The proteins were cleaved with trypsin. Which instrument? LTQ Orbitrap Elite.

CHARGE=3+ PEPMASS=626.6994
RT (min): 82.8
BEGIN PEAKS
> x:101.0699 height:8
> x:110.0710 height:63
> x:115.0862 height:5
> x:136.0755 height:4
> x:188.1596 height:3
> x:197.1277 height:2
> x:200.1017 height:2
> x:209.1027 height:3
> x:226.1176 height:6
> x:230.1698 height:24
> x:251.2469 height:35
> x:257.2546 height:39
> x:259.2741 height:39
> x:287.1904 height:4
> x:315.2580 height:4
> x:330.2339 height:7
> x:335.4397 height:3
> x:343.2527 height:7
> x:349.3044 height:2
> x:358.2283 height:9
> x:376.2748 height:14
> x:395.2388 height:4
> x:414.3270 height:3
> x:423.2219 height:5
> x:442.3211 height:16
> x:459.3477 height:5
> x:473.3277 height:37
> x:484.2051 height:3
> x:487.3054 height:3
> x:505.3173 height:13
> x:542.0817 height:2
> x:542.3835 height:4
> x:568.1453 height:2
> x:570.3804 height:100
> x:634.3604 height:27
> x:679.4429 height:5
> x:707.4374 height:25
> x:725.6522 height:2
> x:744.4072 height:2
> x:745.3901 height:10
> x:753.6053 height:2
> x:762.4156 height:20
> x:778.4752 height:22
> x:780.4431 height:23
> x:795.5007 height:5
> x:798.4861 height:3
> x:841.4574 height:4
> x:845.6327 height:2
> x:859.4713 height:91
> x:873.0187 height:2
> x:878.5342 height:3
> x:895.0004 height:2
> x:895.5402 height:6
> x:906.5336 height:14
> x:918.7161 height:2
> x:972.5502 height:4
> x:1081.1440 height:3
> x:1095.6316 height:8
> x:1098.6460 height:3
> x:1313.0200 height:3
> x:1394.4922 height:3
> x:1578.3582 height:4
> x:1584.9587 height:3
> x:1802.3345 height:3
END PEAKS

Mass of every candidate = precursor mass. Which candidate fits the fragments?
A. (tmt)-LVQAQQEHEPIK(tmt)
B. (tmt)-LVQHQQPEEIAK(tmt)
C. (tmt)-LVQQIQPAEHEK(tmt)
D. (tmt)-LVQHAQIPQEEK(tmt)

The answer is (tmt)-LVQHAQIPQEEK(tmt), option D.

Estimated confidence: 99%
Labelled peaks:
101.0699,imm. Q
110.0710,imm. H
200.1017,internal AQ
209.1027,internal HA
226.1176,internal PQ
230.1698,intact tag
315.2580,a1
343.2527,b1
376.2748,y1
414.3270,a2
442.3211,b2
484.2051,internal PQEE
487.3054,y2-H2O
505.3173,y2
542.3835,a3
570.3804,b3
634.3604,y3
679.4429,a4
707.4374,b4
744.4072,y4-H2O
745.3901,y4-NH3
762.4156,y4
778.4752,b5
841.4574,y5-H2O
859.4713,y5
878.5342,a6
906.5336,b6
972.5502,y6